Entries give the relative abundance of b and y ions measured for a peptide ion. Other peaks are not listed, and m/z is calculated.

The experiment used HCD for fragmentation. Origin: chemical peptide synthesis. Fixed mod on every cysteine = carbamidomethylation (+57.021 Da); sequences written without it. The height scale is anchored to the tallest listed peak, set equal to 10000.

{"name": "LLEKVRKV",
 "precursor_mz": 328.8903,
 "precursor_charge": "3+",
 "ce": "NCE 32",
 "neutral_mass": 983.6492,
 "mz": [629.45, 501.35, 758.49, 402.28, 436.29, 315.23, 379.75, 246.18, 118.09, 227.18],
 "h": [10000, 8398, 5801, 3799, 2300, 2200, 1600, 700, 400, 300],
 "label": ["y5", "y4", "y6", "y3", "y7^2", "y5^2", "y6^2", "y2", "y1", "b2"]}

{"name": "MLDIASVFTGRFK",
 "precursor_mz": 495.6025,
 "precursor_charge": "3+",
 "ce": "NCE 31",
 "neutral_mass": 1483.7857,
 "mz": [620.84, 755.42, 506.78, 677.38, 941.52, 507.30, 608.35, 1012.56, 563.32, 854.49, 245.13, 378.21, 471.26, 360.16, 147.11, 427.75, 304.68, 294.18, 631.31],
 "h": [10000, 8301, 4700, 4600, 4500, 4099, 4099, 3401, 2300, 2200, 2000, 2000, 1899, 1700, 1000, 700, 500, 400, 400],
 "label": ["y11^2", "y6", "y9^2", "y12^2", "y8", "y4", "y5", "y9", "y10^2", "y7", "b2", "y6^2", "y8^2", "b3", "y1", "y7^2", "y5^2", "y2", "b6"]}

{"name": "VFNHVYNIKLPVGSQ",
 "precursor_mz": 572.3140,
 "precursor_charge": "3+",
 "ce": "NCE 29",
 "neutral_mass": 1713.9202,
 "mz": [147.08, 987.50, 234.11, 597.31, 874.42, 614.85, 498.25, 741.42, 728.43, 487.25, 712.91, 760.38, 784.93, 291.13, 663.37, 600.34, 247.14, 437.71, 494.26, 677.88, 734.90, 1115.60, 1228.68, 361.19, 558.30, 808.43, 841.51, 955.56],
 "h": [10000, 4299, 3301, 2800, 2400, 1899, 1700, 1600, 1500, 1400, 1400, 1300, 1300, 1000, 1000, 800, 600, 500, 300, 300, 300, 300, 300, 200, 200, 200, 200, 200],
 "label": ["y1", "b8", "y2", "b5", "b7", "b10^2", "b4", "b13^2", "y7", "y5", "b12^2", "b6", "b14^2", "y3", "b11^2", "y6", "b2", "b7^2", "b8^2", "y12^2", "y13^2", "b9", "b10", "b3", "b9^2", "y14^2", "y8", "y9"]}

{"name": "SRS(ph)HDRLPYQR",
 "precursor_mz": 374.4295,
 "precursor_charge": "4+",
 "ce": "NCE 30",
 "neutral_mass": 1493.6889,
 "mz": [303.18, 474.26, 466.24, 175.12, 410.17, 563.29, 416.74, 466.71, 362.19, 244.14, 273.78, 282.15, 311.47, 676.38],
 "h": [10000, 7900, 6401, 5601, 3601, 3101, 2700, 2000, 1500, 1000, 1000, 800, 800, 600],
 "label": ["y2", "y7^2", "y3", "y1", "b6^2", "y4", "y6^2", "b7^2", "y8^3", "b2", "b6^3", "y4^2", "b7^3", "y5"]}

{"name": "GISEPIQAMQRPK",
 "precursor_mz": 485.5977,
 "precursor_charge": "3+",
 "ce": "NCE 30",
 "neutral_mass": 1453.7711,
 "mz": [534.80, 642.84, 858.46, 730.40, 171.11, 659.37, 1068.60, 528.33, 429.73, 486.28, 971.55, 244.17, 400.27, 599.32, 147.11, 258.14],
 "h": [10000, 4199, 3000, 2500, 1600, 1400, 1400, 900, 800, 700, 600, 400, 400, 400, 300, 300],
 "label": ["y9^2", "y11^2", "y7", "y6", "b2", "y5", "y9", "y4", "y7^2", "y8^2", "y8", "y2", "y3", "y10^2", "y1", "b3"]}

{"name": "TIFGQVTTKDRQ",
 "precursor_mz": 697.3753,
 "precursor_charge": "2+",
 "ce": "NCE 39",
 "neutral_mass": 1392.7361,
 "mz": [418.20, 303.18, 748.39, 215.14, 1179.61, 847.46, 1032.54, 647.35, 546.30, 590.31, 147.08, 848.45, 975.52, 516.78, 362.21, 374.70, 424.24, 976.55, 488.26],
 "h": [10000, 8799, 7798, 6299, 5298, 4900, 4399, 3201, 2000, 1801, 1700, 1300, 1100, 1000, 700, 600, 600, 400, 300],
 "label": ["y3", "y2", "y6", "b2", "y10", "y7", "y9", "y5", "y4", "y10^2", "y1", "b8", "y8", "y9^2", "b3", "y6^2", "y7^2", "b9", "y8^2"]}